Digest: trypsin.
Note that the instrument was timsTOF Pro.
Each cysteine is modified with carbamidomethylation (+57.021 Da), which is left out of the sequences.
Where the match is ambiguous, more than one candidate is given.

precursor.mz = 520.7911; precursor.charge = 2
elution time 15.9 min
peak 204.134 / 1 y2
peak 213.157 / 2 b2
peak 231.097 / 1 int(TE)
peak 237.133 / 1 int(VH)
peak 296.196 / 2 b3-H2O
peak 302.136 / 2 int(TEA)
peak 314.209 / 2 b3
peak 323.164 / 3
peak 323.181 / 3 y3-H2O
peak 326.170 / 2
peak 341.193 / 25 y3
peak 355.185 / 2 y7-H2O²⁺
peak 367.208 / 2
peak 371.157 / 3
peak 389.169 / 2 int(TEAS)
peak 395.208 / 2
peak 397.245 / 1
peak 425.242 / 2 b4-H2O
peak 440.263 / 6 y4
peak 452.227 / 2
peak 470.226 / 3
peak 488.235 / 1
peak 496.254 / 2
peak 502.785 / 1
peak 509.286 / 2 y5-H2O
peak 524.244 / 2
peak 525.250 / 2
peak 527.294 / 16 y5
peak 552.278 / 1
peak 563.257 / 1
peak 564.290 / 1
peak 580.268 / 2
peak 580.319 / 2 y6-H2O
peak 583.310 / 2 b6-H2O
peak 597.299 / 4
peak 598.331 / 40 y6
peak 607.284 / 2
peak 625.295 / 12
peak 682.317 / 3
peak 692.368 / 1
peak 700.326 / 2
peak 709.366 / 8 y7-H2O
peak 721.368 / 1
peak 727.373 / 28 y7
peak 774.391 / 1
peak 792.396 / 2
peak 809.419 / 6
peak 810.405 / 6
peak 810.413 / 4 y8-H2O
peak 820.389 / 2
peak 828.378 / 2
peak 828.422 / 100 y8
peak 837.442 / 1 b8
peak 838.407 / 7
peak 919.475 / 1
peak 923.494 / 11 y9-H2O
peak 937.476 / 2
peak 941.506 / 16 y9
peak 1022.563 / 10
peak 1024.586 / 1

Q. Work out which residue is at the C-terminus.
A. Lysine (K)

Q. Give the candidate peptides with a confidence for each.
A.
1. VLTEASVHGK (prob. 0.99)

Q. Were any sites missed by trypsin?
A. It has none.

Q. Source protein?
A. DNA-directed RNA polymerase subunit beta' (rpoC, Q9AAU1), residues 1327 to 1336.